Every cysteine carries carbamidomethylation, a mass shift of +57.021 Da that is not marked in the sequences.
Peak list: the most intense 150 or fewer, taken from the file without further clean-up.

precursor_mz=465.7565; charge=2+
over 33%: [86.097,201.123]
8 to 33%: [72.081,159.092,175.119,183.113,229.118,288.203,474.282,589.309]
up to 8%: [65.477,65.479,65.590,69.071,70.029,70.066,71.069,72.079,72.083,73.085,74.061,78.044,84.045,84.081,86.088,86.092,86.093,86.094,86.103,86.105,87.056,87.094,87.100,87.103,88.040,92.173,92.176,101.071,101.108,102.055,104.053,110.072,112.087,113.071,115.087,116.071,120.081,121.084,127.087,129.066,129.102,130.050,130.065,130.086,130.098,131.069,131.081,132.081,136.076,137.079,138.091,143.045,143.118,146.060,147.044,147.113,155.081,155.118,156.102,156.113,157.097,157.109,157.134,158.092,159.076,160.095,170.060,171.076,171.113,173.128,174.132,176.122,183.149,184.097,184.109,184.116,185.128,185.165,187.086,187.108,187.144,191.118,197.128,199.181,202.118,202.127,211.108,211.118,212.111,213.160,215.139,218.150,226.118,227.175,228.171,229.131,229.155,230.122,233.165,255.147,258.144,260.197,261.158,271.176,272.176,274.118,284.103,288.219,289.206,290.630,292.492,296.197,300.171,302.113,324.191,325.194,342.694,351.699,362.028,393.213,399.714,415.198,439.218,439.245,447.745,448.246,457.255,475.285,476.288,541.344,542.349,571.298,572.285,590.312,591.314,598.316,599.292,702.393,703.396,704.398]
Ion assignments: 175.119 [y1], 288.203 [y2], 474.282 [y3], 589.309 [y4], 702.393 [y5], 351.699 [y5 2+], 229.118 [b2], 157.109 [y1-H2O], 158.092 [y1-NH3], 271.176 [y2-NH3], 457.255 [y3-NH3], 571.298 [y4-H2O], 572.285 [y4-NH3], 342.694 [y5-H2O 2+], 211.108 [b2-H2O], 324.191 [b3-H2O], 439.218 [b4-H2O], 102.055 [a1], 201.123 [a2], 185.165 [int(VI-CO)], 213.160 [int(VI)], 272.176 [int(WL-CO)], 274.118 [int(DW-CO)], 300.171 [int(WL)], 302.113 [int(DW)], 415.198 [int(IDW)], 72.081 [Imm-V], 84.045 [Imm-E-H2O], 86.097 [Imm-L/I], 88.040 [Imm-D], 112.087 [Imm-R-NH3], 159.092 [Imm-W], 73.085 [Imm-V M+1], 160.095 [Imm-W M+1], 176.122 [y1 M+1], 202.127 [a2 M+1], 212.111 [b2-H2O M+1], 230.122 [b2 M+1], 289.206 [y2 M+1], 325.194 [b3-H2O M+1], 475.285 [y3 M+1], 476.288 [y3 M+2], 590.312 [y4 M+1], 591.314 [y4 M+2], 703.396 [y5 M+1], 704.398 [y5 M+2]
Proposed peptide: EVIDWLR
Confidence: confident
Other candidates: none close
Modifications: none | Elemental formula: C43H67N11O12 | Monoisotopic mass: 929.4971 Da | Precursor error: +1.5 ppm | Cleavages seen: 5 of 6 | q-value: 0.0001 | Protein match: 2-amino-3-ketobutyrate coenzyme A ligase (kbl, B6ESA3) | Residues: 259-265 | Measured neutral mass: 929.498 Da | Residues whose order the peaks leave open: E1-V2

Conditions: Organism: Aliivibrio salmonicida LFI1238. Proteolysis was carried out with trypsin. Setup: Q Exactive, HCD.